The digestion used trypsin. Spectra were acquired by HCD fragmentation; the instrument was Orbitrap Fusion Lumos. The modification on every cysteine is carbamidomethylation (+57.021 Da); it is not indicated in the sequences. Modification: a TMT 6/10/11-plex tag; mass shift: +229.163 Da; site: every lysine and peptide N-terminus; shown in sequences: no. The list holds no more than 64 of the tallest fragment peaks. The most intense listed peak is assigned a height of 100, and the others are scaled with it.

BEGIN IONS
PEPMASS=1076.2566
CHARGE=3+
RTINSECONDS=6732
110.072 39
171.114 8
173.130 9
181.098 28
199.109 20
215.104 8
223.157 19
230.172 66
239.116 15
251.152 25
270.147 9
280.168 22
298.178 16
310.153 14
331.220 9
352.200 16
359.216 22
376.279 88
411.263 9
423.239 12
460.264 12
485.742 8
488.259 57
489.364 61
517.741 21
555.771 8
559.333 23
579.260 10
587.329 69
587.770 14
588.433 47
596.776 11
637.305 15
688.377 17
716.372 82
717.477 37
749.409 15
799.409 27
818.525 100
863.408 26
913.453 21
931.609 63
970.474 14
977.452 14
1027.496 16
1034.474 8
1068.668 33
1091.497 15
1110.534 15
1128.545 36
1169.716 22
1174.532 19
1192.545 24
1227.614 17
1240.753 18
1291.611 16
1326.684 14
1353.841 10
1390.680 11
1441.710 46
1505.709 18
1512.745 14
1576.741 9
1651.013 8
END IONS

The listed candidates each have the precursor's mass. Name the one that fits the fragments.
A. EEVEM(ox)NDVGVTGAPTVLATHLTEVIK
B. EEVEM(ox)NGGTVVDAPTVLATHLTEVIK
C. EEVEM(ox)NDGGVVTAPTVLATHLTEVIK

B - EEVEM(ox)NGGTVVDAPTVLATHLTEVIK. b and y ions matched to peaks: 19 for A, 24 for B and 19 for C.

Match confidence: 99%
Fragment assignments:
110.07	Imm-H
171.11	internal PT-28
181.10	internal PT-18
199.11	internal PT
215.10	internal VD
223.16	internal HL-28
230.17	tag ion
239.12	internal TH
251.15	internal HL
270.15	internal APT
280.17	internal PTV-18
298.18	internal PTV
310.15	internal ATH
331.22	a(1)
352.20	internal THL
359.22	b(1)
376.28	y(1)
411.26	internal PTVL
423.24	internal LATH
460.26	a(2)
488.26	b(2)
489.36	y(2)
559.33	a(3)
587.33	b(3)
588.43	y(3)
688.38	a(4)
716.37	b(4)
717.48	y(4)
799.41	b(5)-64
818.53	y(5)
863.41	b(5)
913.45	b(6)-64
931.61	y(6)
970.47	b(7)-64
977.45	b(6)
1027.50	b(8)-64
1034.47	b(7)
1068.67	y(7)
1091.50	b(8)
1128.55	b(9)-64
1169.72	y(8)
1174.53	b(9)-18
1192.55	b(9)
1227.61	b(10)-64
1240.75	y(9)
1291.61	b(10)
1326.68	b(11)-64
1353.84	y(10)
1390.68	b(11)
1441.71	b(12)-64
1505.71	b(12)
1512.75	b(13)-64
1576.74	b(13)
1651.01	y(13)